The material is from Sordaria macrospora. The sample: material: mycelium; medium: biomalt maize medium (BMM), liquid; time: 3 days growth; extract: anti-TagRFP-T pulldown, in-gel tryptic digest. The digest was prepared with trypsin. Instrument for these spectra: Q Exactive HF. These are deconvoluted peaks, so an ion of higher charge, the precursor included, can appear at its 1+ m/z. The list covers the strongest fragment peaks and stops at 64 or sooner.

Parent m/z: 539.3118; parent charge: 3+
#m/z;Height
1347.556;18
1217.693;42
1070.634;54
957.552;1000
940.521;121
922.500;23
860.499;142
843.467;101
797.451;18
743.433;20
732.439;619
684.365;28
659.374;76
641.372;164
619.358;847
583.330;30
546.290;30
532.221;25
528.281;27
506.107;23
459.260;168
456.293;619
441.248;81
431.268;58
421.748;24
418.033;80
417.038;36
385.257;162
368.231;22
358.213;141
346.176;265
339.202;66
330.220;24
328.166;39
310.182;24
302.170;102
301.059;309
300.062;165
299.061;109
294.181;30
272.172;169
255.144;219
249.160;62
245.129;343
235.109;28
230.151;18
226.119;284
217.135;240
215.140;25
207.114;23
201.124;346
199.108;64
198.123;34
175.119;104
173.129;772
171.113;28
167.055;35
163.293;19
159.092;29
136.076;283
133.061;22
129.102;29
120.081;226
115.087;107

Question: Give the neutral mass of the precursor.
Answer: 1614.914 Da, found by subtracting 1.00728 from the m/z and multiplying the difference by 3.

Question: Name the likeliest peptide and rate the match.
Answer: TVTPFLPQLYALPR - confident, 99%

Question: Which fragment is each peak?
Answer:
- y8, 957.552
- y5, 619.358
- a2, 173.129
- y4, 456.293
- y6, 732.439
- b2, 201.124
- internal-PF, 245.129
- internal-PQ, 226.119
- immonium Y, 136.076
- internal-TPF, 346.176
- internal-PF-CO, 217.135
- immonium F, 120.081
- y2-NH3, 255.144
- y2, 272.172
- internal-TPFL, 459.260
- b6-H2O, 641.372
- y3, 385.257
- y7, 860.499
- y6-NH3++, 358.213
- y8-NH3, 940.521
- y1, 175.119
- b3, 302.170
- y7-NH3, 843.467
- b6, 659.374
- internal-LPQ, 339.202
- internal-TP, 199.108
- y9, 1070.634
- y10, 1217.693
- internal-TPF-H2O, 328.166
- internal-PQ-CO, 198.123
- b5, 546.290
- internal-TP-CO, 171.113
- internal-YA, 235.109
- b5-H2O, 528.281
- y5++, 310.182
- internal-YA-CO, 207.114
- y3-NH3, 368.231

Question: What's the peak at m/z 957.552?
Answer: At m/z 957.552: y8, corresponding to the last 8 residues (PQLYALPR), charge 1+.